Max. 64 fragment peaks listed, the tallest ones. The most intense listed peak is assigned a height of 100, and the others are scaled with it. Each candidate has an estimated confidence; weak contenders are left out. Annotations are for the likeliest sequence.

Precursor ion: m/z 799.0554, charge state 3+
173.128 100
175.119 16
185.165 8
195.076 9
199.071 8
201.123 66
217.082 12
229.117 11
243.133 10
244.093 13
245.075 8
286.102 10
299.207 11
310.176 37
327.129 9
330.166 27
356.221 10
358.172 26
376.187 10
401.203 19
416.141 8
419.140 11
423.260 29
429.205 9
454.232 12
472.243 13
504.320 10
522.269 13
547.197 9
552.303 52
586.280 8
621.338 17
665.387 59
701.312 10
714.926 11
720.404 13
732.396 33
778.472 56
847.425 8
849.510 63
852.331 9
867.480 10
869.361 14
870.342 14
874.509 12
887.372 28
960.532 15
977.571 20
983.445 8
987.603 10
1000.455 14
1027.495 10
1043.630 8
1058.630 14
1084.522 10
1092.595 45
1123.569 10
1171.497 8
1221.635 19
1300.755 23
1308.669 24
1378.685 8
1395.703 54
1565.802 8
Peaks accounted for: nothing assigned
Top candidate: none found
Observed mass: 2394.144 Da

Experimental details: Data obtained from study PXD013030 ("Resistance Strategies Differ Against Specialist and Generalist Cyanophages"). Proteolytic enzyme: trypsin. Acquisition: HCD on Q Exactive.